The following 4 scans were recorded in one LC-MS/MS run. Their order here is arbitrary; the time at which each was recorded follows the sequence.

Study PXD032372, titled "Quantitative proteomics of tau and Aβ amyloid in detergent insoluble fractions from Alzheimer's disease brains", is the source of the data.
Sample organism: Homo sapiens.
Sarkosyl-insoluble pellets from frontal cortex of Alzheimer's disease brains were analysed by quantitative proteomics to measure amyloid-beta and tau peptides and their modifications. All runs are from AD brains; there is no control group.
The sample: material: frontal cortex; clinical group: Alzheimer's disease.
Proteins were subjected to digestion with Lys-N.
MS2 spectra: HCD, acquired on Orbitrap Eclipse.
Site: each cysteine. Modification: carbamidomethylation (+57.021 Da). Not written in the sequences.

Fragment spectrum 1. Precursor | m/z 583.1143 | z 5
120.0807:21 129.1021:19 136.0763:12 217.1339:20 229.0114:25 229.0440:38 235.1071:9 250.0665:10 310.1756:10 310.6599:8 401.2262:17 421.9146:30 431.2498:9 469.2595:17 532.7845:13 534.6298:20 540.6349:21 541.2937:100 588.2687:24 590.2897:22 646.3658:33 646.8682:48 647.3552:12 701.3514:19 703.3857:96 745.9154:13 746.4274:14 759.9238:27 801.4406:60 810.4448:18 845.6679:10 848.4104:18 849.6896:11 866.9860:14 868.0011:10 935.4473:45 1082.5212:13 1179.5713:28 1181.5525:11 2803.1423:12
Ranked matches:
* KRAAAPDRTNPLNITLPFSFIDYYK: 99%
Fragment matches: b10++ 541.2937 | b13++ 703.3857 | b15-H2O++ 801.4406 | b12++ iso1 646.8682 | y7 935.4473 | b12++ 646.3658 | y9 1179.5713 | b14++ 759.9238 | y4 588.2687 | y9++ 590.2897 | immonium F 120.0807 | b15+++ 540.6349 | y1-H2O 129.1021 | y5 701.3514 | y6 848.4104 | b15++ 810.4448 | b13+++ 469.2595 | b16++ 866.9860 | y8 1082.5212 | b10-NH3++ 532.7845 | immonium Y 136.0763 | y2 310.1756 | int FS 235.1071 | b12+++ 431.2498
RT: 97.6 min

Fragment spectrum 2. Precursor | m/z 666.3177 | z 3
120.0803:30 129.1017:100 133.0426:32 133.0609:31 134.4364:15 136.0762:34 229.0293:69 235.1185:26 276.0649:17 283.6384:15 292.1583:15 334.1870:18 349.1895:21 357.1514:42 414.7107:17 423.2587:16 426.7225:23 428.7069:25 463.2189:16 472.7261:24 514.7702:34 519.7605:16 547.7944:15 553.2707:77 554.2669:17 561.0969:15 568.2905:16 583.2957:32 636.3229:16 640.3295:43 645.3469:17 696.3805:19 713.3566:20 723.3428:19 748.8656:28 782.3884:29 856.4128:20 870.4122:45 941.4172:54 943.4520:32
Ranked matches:
* KGYPHLCSICDLPVHSN: 99%
Fragment matches: y5 553.2707 | y8 941.4172 | y3 357.1514 | immonium Y 136.0762 | immonium C(cam) 133.0426 | b5 583.2957 | b8 943.4520 | y1 133.0609 | b7++ 428.7069 | b3 349.1895 | b7 856.4128 | b6 696.3805 | int PVH 334.1870 | b9-H2O++ 519.7605 | b8-H2O++ 463.2189 | b5-NH3++ 283.6384 | b5++ 292.1583
RT: 57.2 min

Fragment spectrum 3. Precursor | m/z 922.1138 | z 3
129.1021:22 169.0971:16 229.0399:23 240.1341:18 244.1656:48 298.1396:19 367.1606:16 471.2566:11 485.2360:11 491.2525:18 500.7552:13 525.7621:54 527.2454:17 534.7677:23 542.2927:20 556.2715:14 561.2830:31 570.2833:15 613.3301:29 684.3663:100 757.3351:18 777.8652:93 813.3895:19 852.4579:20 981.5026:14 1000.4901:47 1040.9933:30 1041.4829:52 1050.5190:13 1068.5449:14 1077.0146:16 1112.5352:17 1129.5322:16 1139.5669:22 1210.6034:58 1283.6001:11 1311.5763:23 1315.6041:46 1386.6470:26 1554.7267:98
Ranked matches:
* KAAEAAAAPAESAAPAAGEEPSKEEGEPK: 99%
Fragment matches: b8 684.3663 | y15 1554.7267 | y15++ 777.8652 | b14 1210.6034 | b12-H2O++ 525.7621 | y2 244.1656 | y9 1000.4901 | y12 1315.6041 | b13-H2O++ 561.2830 | y21++ 1040.9933 | b7 613.3301 | y13 1386.6470 | b12++ 534.7677 | b13 1139.5669 | y1-H2O 129.1021 | b6 542.2927 | b10 852.4579 | int PAE 298.1396 | y16++ 813.3895 | b11++ 491.2525 | int AAP 240.1341 | int PAESAA 527.2454 | int AP 169.0971 | y10 1129.5322 | b13++ 570.2833 | b11 981.5026 | b12 1068.5449 | y10-H2O++ 556.2715 | y9++ 500.7552 | b12-H2O 1050.5190 | b5 471.2566
RT: 32.7 min

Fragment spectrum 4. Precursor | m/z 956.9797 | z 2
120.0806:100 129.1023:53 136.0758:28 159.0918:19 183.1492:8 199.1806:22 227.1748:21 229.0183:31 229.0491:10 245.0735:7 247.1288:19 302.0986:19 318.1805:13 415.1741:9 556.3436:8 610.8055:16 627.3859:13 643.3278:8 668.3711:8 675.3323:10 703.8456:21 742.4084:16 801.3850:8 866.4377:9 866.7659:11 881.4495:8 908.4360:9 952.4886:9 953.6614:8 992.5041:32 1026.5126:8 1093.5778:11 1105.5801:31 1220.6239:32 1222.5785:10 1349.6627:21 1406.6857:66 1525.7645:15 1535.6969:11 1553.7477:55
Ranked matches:
* KLGGSLADSYLDEGFLLD: 99%
Fragment matches: immonium F 120.0806 | b14 1406.6857 | b15 1553.7477 | b12 1220.6239 | b10 992.5041 | b11 1105.5801 | immonium Y 136.0758 | int LL-CO 199.1806 | b13 1349.6627 | int LL 227.1748 | b14++ 703.8456 | y2 247.1288 | int DEG 302.0986 | b8 742.4084 | b12++ 610.8055 | int GFL 318.1805 | b7 627.3859 | b13++ 675.3323 | b17-H2O++ 881.4495 | b6 556.3436
RT: 105.2 min